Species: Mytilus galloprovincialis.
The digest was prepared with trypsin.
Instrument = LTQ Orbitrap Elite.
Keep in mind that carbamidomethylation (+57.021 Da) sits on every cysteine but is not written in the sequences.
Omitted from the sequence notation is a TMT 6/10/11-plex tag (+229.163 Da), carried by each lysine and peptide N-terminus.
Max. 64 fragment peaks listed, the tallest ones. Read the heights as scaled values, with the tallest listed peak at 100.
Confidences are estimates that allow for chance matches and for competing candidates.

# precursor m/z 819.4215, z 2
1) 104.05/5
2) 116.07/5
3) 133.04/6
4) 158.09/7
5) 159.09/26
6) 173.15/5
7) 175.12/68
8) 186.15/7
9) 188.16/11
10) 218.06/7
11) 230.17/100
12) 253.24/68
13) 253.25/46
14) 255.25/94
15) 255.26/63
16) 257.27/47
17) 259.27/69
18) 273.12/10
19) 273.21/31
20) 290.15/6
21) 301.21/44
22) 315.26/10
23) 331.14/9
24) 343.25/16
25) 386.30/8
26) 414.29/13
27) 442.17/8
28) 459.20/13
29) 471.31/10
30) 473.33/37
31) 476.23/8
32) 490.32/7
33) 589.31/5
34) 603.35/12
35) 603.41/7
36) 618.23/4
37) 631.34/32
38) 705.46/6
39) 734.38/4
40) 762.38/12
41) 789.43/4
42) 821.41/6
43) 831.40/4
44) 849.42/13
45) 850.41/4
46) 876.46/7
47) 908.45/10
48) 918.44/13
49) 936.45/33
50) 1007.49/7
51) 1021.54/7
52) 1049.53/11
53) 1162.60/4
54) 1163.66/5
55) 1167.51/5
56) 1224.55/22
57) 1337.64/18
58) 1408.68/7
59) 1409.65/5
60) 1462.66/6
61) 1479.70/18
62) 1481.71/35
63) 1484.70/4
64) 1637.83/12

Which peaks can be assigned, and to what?
y1 at 175.12; y2 at 290.15; y3 at 476.23; y4 at 589.31; y6 at 789.43; y7 at 876.46; y8 at 1007.49; y10 at 1224.55; y11 at 1337.64; b1 at 301.21; b2 at 414.29; b3 at 471.31; b4 at 631.34; b5 at 762.38; b6 at 849.42; b7 at 936.45; b8 at 1049.53; y1-NH3 at 158.09; y2-NH3 at 273.12; y3-NH3 at 459.20; b6-H2O at 831.40; b7-H2O at 918.44; a1 at 273.21; a2 at 386.30; a4 at 603.35; a7 at 908.45; a8 at 1021.54; precursor at 1637.83; internal LGC at 331.14; imm(M) at 104.05; imm(C(cam)) at 133.04; imm(W) at 159.09; intact tag at 230.17

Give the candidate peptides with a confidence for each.
ALGCMSSLIWDR
Estimated probability: 0.99
Other candidates: none found